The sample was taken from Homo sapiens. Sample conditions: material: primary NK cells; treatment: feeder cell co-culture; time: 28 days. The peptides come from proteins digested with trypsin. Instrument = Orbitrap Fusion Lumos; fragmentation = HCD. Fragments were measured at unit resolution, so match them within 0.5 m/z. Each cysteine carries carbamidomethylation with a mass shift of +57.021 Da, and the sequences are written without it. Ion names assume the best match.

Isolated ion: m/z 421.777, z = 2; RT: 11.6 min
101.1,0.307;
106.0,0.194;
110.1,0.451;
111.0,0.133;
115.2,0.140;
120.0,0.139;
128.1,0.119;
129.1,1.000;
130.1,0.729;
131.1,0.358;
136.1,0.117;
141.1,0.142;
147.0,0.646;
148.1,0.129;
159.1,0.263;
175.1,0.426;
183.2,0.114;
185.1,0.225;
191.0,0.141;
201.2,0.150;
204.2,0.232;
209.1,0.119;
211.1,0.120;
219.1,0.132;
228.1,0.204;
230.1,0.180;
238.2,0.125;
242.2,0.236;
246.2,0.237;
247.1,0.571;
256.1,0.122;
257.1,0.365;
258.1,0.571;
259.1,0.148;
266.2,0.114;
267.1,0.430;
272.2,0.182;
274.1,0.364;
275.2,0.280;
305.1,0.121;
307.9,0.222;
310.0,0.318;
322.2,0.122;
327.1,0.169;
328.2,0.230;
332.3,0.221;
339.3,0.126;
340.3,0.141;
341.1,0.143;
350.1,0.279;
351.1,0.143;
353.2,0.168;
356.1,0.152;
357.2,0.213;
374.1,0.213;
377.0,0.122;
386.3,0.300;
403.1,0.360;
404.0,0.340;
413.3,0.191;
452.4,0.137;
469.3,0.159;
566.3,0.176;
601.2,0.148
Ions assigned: 147.0 (y1 +K); 246.2 (y2 +V); 374.1 (y3 +Q); 601.2 (y5 +QV); 242.2 (b2 +KL); 469.3 (b4 +QV); 129.1 (y1-H2O); 353.2 (b3-NH3); 101.1 (a1)
Suggested sequence: KLQVQVK
Estimated confidence: more likely than not, 70%
Other contenders: LQVQVKK (less likely, 15%)
The evidence is split between these peptides.
Observed mass: 841.539 Da